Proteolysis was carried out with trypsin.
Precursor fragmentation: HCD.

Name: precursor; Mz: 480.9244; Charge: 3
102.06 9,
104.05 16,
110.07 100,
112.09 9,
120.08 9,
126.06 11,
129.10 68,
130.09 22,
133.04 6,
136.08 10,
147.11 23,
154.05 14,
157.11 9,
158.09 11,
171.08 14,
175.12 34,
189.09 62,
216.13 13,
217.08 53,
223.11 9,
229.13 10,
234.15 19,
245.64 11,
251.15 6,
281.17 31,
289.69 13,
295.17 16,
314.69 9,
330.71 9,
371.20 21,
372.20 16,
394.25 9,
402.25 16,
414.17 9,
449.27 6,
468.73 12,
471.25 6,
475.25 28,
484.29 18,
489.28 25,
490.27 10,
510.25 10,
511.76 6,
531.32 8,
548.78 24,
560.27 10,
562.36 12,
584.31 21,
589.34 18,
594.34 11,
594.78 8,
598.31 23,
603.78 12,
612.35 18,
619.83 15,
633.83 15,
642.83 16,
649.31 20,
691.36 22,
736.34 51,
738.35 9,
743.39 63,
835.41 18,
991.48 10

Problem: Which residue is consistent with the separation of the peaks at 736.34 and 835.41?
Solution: gap=99.07; residue=valine (V); residue mass=99.07

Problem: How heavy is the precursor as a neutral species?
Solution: Taking the proton mass 1.00728 off the m/z and then multiplying by 3 gives 1439.751 Da.

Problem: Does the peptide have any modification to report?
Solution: Yes, modified as follows: carbamidomethylation on C8.

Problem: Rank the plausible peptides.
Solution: RRHGVVSC[+57.0215]SGVAR
Chance of being right: 99%

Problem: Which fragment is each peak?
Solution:
110.07 imm. H
112.09 imm. R-NH3
133.04 imm. C(cam)
157.11 b2++
158.09 y1-NH3
175.12 y1
229.13 y2-NH3
245.64 b4-NH3++
295.17 b5-NH3++
402.25 y4
475.25 precursor-NH3+++
489.28 y5
490.27 b4-NH3
511.76 b9-NH3++
548.78 b10++
598.31 b11++
633.83 b12++
642.83 y12++
649.31 y6
736.34 y7
835.41 y8

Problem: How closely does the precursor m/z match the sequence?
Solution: A theoretical m/z of 480.9249 puts the error at -1.0 ppm.

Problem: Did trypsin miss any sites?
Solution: 2 missed: after R1 and R2.

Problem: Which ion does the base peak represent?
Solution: For m/z 110.07, the assignment is imm. H: the immonium ion of histidine.

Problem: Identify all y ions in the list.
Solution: y1, y4, y5, y6, y7, y8 and y12.